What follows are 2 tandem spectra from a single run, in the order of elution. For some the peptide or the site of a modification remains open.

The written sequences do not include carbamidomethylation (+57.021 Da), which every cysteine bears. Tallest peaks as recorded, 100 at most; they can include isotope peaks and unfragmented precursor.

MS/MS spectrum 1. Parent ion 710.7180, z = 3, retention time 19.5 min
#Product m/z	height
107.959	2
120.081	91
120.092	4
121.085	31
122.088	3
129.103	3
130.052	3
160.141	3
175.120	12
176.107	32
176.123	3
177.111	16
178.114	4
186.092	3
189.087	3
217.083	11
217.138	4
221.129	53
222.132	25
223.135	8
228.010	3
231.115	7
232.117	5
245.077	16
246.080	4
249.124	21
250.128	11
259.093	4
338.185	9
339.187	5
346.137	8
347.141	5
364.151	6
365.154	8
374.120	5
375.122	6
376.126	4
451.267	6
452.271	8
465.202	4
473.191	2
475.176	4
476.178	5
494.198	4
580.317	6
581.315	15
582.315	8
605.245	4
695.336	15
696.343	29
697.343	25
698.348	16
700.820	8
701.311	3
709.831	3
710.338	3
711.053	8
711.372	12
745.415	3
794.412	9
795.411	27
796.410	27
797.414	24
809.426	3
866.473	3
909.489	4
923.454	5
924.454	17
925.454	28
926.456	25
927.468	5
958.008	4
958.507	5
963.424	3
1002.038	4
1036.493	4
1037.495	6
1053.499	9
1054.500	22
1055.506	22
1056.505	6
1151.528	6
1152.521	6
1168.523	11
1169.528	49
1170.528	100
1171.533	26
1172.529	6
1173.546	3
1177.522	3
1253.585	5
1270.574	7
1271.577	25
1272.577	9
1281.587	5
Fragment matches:
- 175.120: y1
- 338.185: y2
- 451.267: y3
- 580.317: y4
- 1169.528: y9
- 1270.574: y10
- 1054.500: y8-18
- 1151.528: y9-18
- 1152.521: y9-17
- 1253.585: y10-17
- 700.820: y11-17^2+
- 120.081: immonium F
- 176.123: y1 iso1
- 1055.506: y8-18 iso1
- 1056.505: y8-18 iso2
Interpretation: KFVKPIFTD[-18.0106]ESYLELYR - 0.10 or KFVKPIFTDES[-18.0106]YLELYR - 0.10 or KFVKPIFTDE[-18.0106]SYLELYR - 0.10
The site of the modification is ambiguous.

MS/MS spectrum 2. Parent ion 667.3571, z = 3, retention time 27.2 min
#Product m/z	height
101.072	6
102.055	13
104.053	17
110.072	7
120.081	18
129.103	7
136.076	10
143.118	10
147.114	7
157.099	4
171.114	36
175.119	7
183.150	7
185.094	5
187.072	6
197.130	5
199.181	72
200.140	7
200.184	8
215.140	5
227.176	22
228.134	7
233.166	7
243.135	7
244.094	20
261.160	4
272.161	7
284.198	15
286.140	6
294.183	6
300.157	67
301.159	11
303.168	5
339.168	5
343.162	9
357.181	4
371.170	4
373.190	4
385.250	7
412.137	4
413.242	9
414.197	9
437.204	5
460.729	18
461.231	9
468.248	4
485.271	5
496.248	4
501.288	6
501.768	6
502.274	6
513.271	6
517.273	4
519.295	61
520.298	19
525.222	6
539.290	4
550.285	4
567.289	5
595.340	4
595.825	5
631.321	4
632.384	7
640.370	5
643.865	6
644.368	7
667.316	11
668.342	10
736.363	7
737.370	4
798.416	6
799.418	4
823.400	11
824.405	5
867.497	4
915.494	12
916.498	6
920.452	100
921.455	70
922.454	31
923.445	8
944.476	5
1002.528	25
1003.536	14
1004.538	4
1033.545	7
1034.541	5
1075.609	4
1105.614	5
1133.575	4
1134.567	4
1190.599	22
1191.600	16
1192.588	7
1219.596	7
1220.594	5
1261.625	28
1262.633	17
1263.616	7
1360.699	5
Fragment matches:
- 147.114: y1
- 294.183: y2
- 519.295: y5
- 632.384: y6
- 915.494: y9
- 1002.528: y10
- 501.768: y10^2+
- 1133.575: y11
- 567.289: y11^2+
- 1190.599: y12
- 1261.625: y13
- 631.321: y13^2+
- 1360.699: y14
- 227.176: b2
- 284.198: b3
- 640.370: b6
- 867.497: b9
- 129.103: y1-18
- 502.274: y5-17
- 736.363: y15-17^2+
- 199.181: a2
- 228.134: internal VAG
- 286.140: internal GLD
- 343.162: internal DQV
- 357.181: internal LDQ
- 373.190: internal PGAF
- 101.072: immonium Q
- 102.055: immonium E
- 104.053: immonium M
- 120.081: immonium F
- 200.184: a2 iso1
- 520.298: y5 iso1
- 916.498: y9 iso1
- 1003.536: y10 iso1
- 1004.538: y10 iso2
- 1191.600: y12 iso1
- 1262.633: y13 iso1
Interpretation: IIGLDQVAGMSET[-18.0106]ALPGAFK - 0.45 or IIGLDQVAGMSE[-18.0106]TALPGAFK - 0.30 or IIGLDQVAGMS[-18.0106]ETALPGAFK - 0.15
The site of the modification is ambiguous.

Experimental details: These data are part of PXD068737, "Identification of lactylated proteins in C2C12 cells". This sample is of Mus musculus origin. Enzyme: trypsin. Instrument = Orbitrap Exploris 480; fragmentation = HCD.